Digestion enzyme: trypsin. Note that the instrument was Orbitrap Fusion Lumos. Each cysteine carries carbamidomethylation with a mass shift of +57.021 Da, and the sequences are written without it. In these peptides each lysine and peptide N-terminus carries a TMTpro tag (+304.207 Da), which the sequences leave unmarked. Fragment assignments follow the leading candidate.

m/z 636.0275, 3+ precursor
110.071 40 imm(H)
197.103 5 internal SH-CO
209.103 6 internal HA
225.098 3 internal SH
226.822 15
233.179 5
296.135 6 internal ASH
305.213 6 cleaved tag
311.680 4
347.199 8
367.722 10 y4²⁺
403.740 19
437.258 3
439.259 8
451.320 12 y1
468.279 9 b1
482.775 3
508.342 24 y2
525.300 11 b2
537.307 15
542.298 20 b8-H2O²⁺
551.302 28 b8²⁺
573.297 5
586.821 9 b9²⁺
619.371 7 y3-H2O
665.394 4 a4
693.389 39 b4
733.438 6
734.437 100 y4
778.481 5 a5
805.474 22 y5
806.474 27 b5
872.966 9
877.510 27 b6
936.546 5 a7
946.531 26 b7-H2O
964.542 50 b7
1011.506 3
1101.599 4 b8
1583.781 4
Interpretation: YGPALASHAPQ[+0.9840]GK
Posterior probability: 95%
Alternatives: none close
Chemical formula: C74[13C]14H138N18[15N]4O24
Mass error: +0.1 ppm
Matched intensity: 82%
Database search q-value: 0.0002
Residues whose order the peaks leave open: P3-A4, P10-Q11